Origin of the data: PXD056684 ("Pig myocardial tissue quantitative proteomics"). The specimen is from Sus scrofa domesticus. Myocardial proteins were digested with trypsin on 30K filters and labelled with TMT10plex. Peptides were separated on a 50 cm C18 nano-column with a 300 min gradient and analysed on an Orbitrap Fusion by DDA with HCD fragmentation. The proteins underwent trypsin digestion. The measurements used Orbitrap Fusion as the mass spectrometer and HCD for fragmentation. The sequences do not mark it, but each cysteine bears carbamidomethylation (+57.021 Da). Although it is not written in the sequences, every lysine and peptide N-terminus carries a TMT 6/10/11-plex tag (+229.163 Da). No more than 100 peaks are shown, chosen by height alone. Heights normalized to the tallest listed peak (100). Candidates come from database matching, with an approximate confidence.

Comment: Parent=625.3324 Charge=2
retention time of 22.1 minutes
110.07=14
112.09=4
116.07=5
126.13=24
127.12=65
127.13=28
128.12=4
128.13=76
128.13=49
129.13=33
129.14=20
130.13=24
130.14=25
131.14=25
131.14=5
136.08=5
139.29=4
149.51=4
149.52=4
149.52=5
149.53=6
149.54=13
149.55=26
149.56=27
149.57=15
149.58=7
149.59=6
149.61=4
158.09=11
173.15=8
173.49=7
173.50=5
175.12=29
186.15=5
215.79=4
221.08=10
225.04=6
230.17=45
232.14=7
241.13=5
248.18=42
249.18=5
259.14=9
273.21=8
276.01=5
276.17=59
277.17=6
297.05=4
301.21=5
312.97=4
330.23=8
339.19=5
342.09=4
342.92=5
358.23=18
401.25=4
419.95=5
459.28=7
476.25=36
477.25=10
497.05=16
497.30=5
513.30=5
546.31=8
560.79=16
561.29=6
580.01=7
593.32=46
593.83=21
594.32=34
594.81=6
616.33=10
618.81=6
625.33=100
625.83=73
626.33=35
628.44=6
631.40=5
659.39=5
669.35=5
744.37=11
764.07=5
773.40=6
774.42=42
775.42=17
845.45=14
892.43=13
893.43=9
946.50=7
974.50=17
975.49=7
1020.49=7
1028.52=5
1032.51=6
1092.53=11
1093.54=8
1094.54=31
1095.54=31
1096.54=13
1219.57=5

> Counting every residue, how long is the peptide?
The peptide is 9 residues long.

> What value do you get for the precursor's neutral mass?
1248.650 Da, where the mass equals 2 times (m/z − 1.00728).

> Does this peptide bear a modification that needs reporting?
None to report.

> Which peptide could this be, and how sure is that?
QTSLDAETR (99%)

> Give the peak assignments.
112.09 imm. R-17, 126.13 reporter, 127.12 reporter, 127.13 reporter, 128.12 reporter, 128.13 reporter, 128.13 reporter, 129.13 reporter, 129.14 reporter, 130.13 reporter, 130.14 reporter, 131.14 reporter, 131.14 reporter, 158.09 y1-17, 175.12 y1, 230.17 tag ion, 259.14 y2-17, 276.17 y2, 277.17 y2 M+1, 330.23 a1, 358.23 b1, 459.28 b2, 476.25 y4, 477.25 y4 M+1, 546.31 b3, 616.33 p-18(2+), 625.33 p(2+), 625.83 p(2+) M+1, 626.33 p(2+) M+2, 631.40 a4, 659.39 b4, 774.42 b5, 775.42 b5 M+1, 845.45 b6, 892.43 y8, 893.43 y8 M+1, 946.50 a7, 974.50 b7, 975.49 b7 M+1